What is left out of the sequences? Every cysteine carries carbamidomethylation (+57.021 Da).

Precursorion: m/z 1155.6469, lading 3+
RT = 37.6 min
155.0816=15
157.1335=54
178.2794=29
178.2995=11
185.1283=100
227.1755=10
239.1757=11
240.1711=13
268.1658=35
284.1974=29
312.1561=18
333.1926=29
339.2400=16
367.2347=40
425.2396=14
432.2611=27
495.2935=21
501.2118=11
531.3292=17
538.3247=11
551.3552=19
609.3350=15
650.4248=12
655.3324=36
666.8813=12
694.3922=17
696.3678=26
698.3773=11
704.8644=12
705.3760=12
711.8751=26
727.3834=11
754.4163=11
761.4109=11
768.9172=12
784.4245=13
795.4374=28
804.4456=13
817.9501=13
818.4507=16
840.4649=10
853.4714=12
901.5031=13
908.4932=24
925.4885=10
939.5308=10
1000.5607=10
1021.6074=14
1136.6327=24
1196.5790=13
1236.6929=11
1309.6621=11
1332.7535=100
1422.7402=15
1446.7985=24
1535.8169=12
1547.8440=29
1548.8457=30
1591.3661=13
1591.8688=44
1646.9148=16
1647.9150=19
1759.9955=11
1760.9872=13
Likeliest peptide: AIVPGIVQNSPDCKIIIVTNPVDILTYVVWK, firm
Formula: C161H262N38O44S
Error: +1.0 ppm
Species: Mus musculus
What each peak is:
- y2, 333.1926
- y3, 432.2611
- y4, 531.3292
- y5, 694.3922
- y6, 795.4374
- y8, 1021.6074
- y9, 1136.6327
- y11, 1332.7535
- y11^2, 666.8813
- y12, 1446.7985
- y13, 1547.8440
- y14, 1646.9148
- y15, 1759.9955
- y28^2, 1591.3661
- b2, 185.1283
- b3, 284.1974
- b6, 551.3552
- b7, 650.4248
- b16^2, 853.4714
- b17-NH3^2, 901.5031
- a2, 157.1335
- internal-PG, 155.0816
- internal-II, 227.1755
- internal-PGI, 268.1658
- internal-PVD, 312.1561
- internal-IVPG, 367.2347
- internal-PVDI, 425.2396
- internal-PGIVQ, 495.2935
- internal-PDCK, 501.2118
- internal-PVDIL, 538.3247
- internal-PGIVQN, 609.3350
- internal-PDCKII, 727.3834
- y13 M+1, 1548.8457
- y28^2 M+1, 1591.8688
- y14 M+1, 1647.9150
- y15 M+1, 1760.9872

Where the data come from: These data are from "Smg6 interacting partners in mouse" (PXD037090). The sample was obtained from Mus musculus. The sample: material: chromatoid body from testis; genotype: control (Smg6 floxed, Ngn3-Cre negative); extract: DDX4 immunoprecipitation (chromatoid body isolation). The proteins were cleaved with trypsin. Spectra were acquired by HCD fragmentation; the instrument was LTQ Orbitrap Elite.